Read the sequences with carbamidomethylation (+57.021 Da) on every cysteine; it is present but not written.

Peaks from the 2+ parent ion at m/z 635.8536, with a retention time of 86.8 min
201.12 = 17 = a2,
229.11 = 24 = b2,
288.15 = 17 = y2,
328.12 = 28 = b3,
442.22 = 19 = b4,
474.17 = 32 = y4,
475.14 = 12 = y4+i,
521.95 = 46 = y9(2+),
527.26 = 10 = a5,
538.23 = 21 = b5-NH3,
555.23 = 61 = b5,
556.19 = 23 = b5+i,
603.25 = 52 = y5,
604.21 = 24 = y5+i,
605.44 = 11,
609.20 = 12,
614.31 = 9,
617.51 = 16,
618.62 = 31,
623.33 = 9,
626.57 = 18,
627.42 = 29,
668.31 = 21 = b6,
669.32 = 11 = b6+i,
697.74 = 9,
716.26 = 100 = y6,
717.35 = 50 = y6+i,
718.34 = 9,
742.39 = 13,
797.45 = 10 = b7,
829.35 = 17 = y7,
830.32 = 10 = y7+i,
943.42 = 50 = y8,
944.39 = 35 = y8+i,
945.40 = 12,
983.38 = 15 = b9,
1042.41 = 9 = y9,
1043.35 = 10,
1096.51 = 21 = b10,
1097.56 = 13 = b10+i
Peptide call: DLVNILEDAIR (prob. 99%)
Mods: none
Formula: C55H95N15O19
Error: -0.2 ppm
Matched intensity: 80%
Bond coverage: 8 of 10
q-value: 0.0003
Precursor neutral mass: 1269.693 Da

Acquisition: The digestion used trypsin. Ion dissociation was performed by CID. Fragments were measured at unit resolution, so match them within 0.5 m/z.